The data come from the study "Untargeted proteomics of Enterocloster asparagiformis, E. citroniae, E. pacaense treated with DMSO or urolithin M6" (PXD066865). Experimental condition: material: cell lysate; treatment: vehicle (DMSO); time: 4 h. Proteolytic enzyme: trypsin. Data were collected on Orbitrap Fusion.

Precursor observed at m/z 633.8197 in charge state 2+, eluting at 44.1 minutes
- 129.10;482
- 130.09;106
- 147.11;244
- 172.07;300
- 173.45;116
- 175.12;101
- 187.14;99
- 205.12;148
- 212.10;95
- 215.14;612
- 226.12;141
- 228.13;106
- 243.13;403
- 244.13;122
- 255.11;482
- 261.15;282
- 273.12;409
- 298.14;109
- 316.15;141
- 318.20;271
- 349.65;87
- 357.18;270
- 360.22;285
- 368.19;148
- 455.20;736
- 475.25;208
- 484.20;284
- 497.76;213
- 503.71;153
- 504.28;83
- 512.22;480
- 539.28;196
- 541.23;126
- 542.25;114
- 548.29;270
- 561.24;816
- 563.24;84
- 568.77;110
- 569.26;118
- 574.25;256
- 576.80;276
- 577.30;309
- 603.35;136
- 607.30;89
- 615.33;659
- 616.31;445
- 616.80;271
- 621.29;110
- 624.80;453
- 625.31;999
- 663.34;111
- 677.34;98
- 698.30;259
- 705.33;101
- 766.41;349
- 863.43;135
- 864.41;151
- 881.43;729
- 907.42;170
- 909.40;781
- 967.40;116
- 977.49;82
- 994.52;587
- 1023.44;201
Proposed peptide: NGTIDYKDVNK
Posterior probability: 0.99
Formula: C54H87N15O20 | Monoisotopic mass: 1265.6252 Da | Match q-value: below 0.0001 | Residues the ladder does not order: none
Matched peaks:
- 129.10;482 y(1)-18
- 130.09;106 y(1)-17
- 147.11;244 y(1)
- 172.07;300 b(2)
- 173.45;116 none
- 175.12;101 none
- 187.14;99 TI-28 internal
- 205.12;148 none
- 212.10;95 none
- 215.14;612 TI internal
- 226.12;141 none
- 228.13;106 none
- 243.13;403 none
- 244.13;122 y(2)-17
- 255.11;482 b(3)-18
- 261.15;282 y(2)
- 273.12;409 b(3)
- 298.14;109 none
- 316.15;141 none
- 318.20;271 none
- 349.65;87 none
- 357.18;270 none
- 360.22;285 y(3)
- 368.19;148 b(4)-18
- 455.20;736 none
- 475.25;208 y(4)
- 484.20;284 b(5)-17
- 497.76;213 y(8)^2
- 503.71;153 none
- 504.28;83 none
- 512.22;480 none
- 539.28;196 y(9)-18^2
- 541.23;126 none
- 542.25;114 none
- 548.29;270 y(9)^2
- 561.24;816 none
- 563.24;84 none
- 568.77;110 none
- 569.26;118 none
- 574.25;256 none
- 576.80;276 y(10)^2
- 577.30;309 y(10)^2 isotope
- 603.35;136 y(5)
- 607.30;89 none
- 615.33;659 none
- 616.31;445 none
- 616.80;271 none
- 621.29;110 none
- 624.80;453 none
- 625.31;999 p-17^2
- 663.34;111 none
- 677.34;98 none
- 698.30;259 none
- 705.33;101 none
- 766.41;349 y(6)
- 863.43;135 y(7)-18
- 864.41;151 y(7)-17
- 881.43;729 y(7)
- 907.42;170 b(8)
- 909.40;781 none
- 967.40;116 none
- 977.49;82 y(8)-17
- 994.52;587 y(8)
- 1023.44;201 none